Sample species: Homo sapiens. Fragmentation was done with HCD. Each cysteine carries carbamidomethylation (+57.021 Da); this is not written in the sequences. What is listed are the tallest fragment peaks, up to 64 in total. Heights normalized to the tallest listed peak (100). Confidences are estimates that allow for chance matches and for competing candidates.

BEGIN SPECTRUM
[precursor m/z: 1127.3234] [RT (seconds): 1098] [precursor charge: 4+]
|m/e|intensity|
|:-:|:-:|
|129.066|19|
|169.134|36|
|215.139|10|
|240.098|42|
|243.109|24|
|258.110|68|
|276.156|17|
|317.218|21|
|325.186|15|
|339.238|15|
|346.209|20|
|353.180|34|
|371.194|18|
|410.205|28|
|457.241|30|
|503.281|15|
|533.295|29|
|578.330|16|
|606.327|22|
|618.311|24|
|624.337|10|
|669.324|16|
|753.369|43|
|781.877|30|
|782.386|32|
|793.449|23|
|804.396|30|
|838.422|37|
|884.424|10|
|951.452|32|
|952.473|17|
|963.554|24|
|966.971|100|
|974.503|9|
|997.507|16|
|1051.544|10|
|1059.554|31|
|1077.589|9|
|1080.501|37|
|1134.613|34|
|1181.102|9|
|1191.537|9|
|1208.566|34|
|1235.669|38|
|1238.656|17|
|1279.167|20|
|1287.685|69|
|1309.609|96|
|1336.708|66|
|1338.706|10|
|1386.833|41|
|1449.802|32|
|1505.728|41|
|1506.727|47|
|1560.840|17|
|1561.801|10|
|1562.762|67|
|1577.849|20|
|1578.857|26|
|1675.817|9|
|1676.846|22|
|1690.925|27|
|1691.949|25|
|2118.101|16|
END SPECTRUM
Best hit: [Acetyl]-EIPEAQIHEGFQELLRTLNQPDSQLQLTTGNGLFLSEGLK (strong, 90%)
Calculated monoisotopic mass: 4505.3078 Da | Mass error: -9.6 ppm | Share of listed intensity explained: 33% | Protein: Alpha-1-antitrypsin (SERPINA1, P01009) | Observed mass: 4505.264 Da
Explained peaks: 317.22 -> y3, 353.18 -> int(QEL-H2O), 371.19 -> int(QEL), 457.24 -> int(TLNQ), 533.30 -> y5, 669.32 -> int(PDSQLQ), 793.45 -> y7, 963.55 -> y9, 1059.55 -> y20²⁺, 1077.59 -> y10, 1134.61 -> y11, 1235.67 -> y12, 1279.17 -> y24-NH3²⁺, 1287.69 -> y24²⁺, 1336.71 -> y13, 1449.80 -> y14, 1560.84 -> y15-NH3, 1577.85 -> y15, 1578.86 -> y15 13C, 1690.93 -> y16, 2118.10 -> y20